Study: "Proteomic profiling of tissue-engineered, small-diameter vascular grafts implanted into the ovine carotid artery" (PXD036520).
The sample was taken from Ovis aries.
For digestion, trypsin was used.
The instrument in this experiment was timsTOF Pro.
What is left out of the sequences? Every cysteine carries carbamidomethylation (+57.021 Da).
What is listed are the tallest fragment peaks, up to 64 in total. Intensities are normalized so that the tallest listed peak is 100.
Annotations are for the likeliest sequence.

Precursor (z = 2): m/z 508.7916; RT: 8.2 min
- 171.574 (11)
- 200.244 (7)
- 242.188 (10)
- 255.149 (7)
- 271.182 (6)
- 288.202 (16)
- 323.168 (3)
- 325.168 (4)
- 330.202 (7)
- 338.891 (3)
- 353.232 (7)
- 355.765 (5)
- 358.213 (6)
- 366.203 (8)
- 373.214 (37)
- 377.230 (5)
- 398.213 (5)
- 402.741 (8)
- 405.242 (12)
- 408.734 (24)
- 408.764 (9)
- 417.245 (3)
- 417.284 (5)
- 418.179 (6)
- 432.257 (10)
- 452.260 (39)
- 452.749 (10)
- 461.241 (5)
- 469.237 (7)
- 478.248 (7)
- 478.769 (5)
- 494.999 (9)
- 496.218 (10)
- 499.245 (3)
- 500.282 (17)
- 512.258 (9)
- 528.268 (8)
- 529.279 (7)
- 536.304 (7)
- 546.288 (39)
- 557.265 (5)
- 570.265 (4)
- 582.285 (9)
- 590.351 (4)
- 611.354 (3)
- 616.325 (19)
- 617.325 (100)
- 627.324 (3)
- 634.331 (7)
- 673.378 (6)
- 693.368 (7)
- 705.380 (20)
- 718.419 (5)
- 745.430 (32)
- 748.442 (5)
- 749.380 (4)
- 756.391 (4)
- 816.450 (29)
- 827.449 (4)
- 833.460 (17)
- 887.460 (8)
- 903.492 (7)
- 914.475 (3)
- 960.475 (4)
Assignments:
| m/z | ion |
|---|---|
| 288.202 | y2+ |
| 417.245 | y3+ |
| 546.288 | y4+ |
| 617.325 | y5+ |
| 745.430 | y6+ |
| 373.214 | y6++ |
| 816.450 | y7+ |
| 408.734 | y7++ |
| 903.492 | y8+ |
| 271.182 | y2-NH3+ |
| 528.268 | y4-H2O+ |
| 500.282 | parent-NH3++ |
Assignment: ISAKAEELR
How sure: 99%
Chemical formula: C43H77N13O15
Theoretical neutral mass: 1015.5662 Da
Precursor error: +2.4 ppm
Explained intensity: 44%
Backbone bonds with an ion: 7 of 8
Taxon: Ovis aries
Neutral mass: 1015.569 Da
Residues whose order the peaks leave open: L8-R9